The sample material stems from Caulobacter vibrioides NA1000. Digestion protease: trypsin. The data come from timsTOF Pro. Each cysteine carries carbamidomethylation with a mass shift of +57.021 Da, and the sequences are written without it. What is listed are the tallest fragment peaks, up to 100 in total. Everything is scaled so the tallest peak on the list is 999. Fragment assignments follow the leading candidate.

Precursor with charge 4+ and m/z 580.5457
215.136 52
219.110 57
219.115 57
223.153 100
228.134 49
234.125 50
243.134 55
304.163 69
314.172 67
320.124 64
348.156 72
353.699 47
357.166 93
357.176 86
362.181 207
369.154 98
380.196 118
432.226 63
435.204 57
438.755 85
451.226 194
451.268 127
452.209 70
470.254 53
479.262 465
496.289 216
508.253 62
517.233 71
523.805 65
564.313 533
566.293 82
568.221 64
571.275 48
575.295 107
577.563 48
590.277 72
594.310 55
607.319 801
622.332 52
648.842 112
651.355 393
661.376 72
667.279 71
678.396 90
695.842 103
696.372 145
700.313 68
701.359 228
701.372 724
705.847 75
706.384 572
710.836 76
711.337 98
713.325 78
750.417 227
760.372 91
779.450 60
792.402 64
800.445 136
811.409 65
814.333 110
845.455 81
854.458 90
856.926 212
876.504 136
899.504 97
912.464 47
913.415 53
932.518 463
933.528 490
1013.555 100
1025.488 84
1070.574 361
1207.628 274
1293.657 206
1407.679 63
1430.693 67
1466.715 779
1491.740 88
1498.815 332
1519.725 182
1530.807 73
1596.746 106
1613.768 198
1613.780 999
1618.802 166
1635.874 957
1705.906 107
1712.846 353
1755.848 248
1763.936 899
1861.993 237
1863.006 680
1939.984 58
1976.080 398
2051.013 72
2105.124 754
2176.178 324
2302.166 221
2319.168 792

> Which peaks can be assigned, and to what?
223.153 a2
228.134 int(VQ)
243.134 int(IE)
304.163 y2
320.124 int(FGD)
353.699 b6^2+
357.176 int(EVQ)
362.181 b3-H2O
380.196 b3
432.226 y11^3+
451.226 y3
451.268 a4
479.262 b4
564.313 y4
607.319 b5
678.396 a6
701.372 y5
706.384 b6
710.836 b13^2+
711.337 b13^2+ M+1
760.372 b14^2+
800.445 y6
856.926 y15^2+
899.504 y7
1013.555 y8
1025.488 b9
1070.574 y9
1207.628 y10
1466.715 y13
1491.740 a14
1519.725 b14
1596.746 y14-NH3
1613.780 y14
1618.802 b15
1712.846 y15
1755.848 b16
1939.984 y17
2051.013 y18-H2O
2319.168 parent

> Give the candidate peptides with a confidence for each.
HIEVQVFGDSHGNVVHLFER (99%)

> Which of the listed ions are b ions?
b3, b4, b5, b6, b9, b13, b14, b15 and b16.

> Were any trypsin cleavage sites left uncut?
No missed cleavages.